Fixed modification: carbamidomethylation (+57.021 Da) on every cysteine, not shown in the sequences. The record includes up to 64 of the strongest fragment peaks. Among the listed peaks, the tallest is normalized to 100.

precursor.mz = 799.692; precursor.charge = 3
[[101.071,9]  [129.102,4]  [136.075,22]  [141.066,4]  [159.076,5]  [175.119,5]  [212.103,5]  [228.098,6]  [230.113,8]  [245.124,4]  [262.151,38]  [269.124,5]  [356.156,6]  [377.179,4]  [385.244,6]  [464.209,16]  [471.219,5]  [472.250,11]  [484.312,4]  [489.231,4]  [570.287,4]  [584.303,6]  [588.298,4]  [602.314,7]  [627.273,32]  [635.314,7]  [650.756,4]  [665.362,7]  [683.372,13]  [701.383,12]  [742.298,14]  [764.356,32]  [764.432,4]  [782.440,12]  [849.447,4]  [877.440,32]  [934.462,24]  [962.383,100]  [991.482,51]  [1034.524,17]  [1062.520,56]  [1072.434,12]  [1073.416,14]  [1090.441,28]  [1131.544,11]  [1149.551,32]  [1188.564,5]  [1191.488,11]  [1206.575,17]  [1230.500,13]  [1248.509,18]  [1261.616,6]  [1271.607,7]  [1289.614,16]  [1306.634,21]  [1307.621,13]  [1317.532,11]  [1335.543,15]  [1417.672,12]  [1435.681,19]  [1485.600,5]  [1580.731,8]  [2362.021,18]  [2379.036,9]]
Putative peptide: SRLDYELGGASGTQYGDYSDSR [near certain, 99%]
Modified residues: none | Explained intensity: 81% | Source protein: Heterogeneous nuclear ribonucleoprotein R-like isoform X2 (LOC104213308, A0A1U7V7Z0)
Ion assignments: 962.38: y_8, 1062.52: b_10, 991.48: b_9, 262.15: y_2, 877.44: b_7, 764.36: b_6, 1149.55: b_11, 627.27: y_5, 1090.44: y_9, 934.46: b_8, 136.08: imm(Y), 1435.68: b_14, 1248.51: y_11, 1034.52: a_10, 1206.58: b_12, 464.21: y_4, 1289.61: b_13-H2O, 1335.54: y_12, 1073.42: y_9-NH3, 742.30: y_6, 1230.50: y_11-H2O, 1307.62: b_13, 1072.43: y_9-H2O, 1417.67: b_14-H2O, 1191.49: y_10, 472.25: b_4, 1317.53: y_12-H2O, 1131.54: b_11-H2O, 101.07: imm(Q), 230.11: internal-TQ, 1580.73: b_15-H2O, 635.31: b_5, 159.08: internal-AS, 175.12: y_1, 212.10: internal-TQ-H2O, 1188.56: b_12-H2O, 141.07: internal-AS-H2O, 377.18: y_3, 849.45: a_7, 245.12: y_2-NH3

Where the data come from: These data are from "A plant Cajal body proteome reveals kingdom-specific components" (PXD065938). Source species: Nicotiana benthamiana. Sample details: material: leaf nuclear fractions and isolated Cajal bodies; extract: fluorescence-activated sorted nuclei and particles, crosslink reversed; method: label-free, Orbitrap Exploris 480, top20 HCD; pooled peak list. Cleavage enzyme: trypsin. Charge deconvolution was applied to those fragments whose charge was readable.